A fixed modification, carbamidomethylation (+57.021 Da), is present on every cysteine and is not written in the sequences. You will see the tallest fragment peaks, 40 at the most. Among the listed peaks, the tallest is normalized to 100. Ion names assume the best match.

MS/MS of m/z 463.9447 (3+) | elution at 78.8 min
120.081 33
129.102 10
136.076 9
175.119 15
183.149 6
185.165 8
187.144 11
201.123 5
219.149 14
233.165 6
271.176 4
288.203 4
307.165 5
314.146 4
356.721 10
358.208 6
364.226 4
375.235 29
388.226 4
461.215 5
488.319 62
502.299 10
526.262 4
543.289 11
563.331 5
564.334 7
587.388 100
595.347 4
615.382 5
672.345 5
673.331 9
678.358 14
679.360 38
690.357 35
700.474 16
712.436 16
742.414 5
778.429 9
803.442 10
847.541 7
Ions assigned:
y5 587.388
y4 488.319
b6 690.357
imm. F 120.081
y3 375.235
y6 700.474
y1 175.119
b5 543.289
b7 803.442
b6-NH3 673.331
y7 847.541
y3-NH3 358.208
internal NAQF 461.215
b6-H2O 672.345
internal IS 201.123
internal NAQ 314.146
y2 288.203
y2-NH3 271.176
b5-NH3 526.262
Suggested sequence: TKNAQFIVISLR 0.99
Molecular formula: C63H108N18O17
Monoisotopic mass: 1388.8140 Da
Error: -1.2 ppm
Matched intensity: 65%
Cleavages seen: 7 of 11
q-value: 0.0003
Taxon: Saccharomyces cerevisiae
Measured neutral mass: 1388.812 Da
Order not shown by the fragments: T1-Q5

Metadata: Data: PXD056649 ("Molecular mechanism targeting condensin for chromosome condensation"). Organism: Saccharomyces cerevisiae. Recorded for this sample: material: recombinant full-length Sgo1 with condensin holo-complex; treatment: BS3 crosslinking; extract: gel band, GluC then trypsin digest. Protease used: trypsin. Acquisition was done on Orbitrap Fusion Lumos.